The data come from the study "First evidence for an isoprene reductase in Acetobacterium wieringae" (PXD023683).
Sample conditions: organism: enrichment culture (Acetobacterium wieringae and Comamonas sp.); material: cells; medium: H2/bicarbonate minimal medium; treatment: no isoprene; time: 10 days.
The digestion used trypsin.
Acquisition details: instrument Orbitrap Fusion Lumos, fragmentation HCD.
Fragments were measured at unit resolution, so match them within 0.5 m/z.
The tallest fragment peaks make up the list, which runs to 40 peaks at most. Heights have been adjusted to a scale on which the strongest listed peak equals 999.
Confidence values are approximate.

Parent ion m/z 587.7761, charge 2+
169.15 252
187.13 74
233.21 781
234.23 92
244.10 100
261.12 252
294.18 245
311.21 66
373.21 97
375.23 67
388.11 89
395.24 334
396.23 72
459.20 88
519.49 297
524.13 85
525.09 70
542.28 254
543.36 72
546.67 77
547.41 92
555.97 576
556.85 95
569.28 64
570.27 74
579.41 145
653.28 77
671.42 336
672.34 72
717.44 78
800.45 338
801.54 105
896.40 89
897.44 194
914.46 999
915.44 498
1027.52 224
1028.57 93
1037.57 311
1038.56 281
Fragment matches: 233.21 = a_2, 244.10 = b_2-17, 261.12 = b_2, 294.18 = y_2, 375.23 = b_3, 395.24 = y_3, 396.23 = y_3 M+1, 542.28 = y_4, 543.36 = y_4 M+1, 653.28 = y_5-18, 671.42 = y_5, 672.34 = y_5 M+1, 800.45 = y_6, 801.54 = y_6 M+1, 896.40 = y_7-18, 897.44 = y_7-17, 914.46 = y_7, 915.44 = y_7 M+1, 1027.52 = y_8, 1028.57 = y_8 M+1
Best match: M(ox)LNEEFTFK 99%
Modifications: oxidation on M1; Molecular formula: C53H79N11O17S; Theoretical neutral mass: 1173.5376 Da; Error: +0.0 ppm; Share of listed intensity explained: 63%; Cleavages seen: 7 of 8; Neutral mass: 1173.538 Da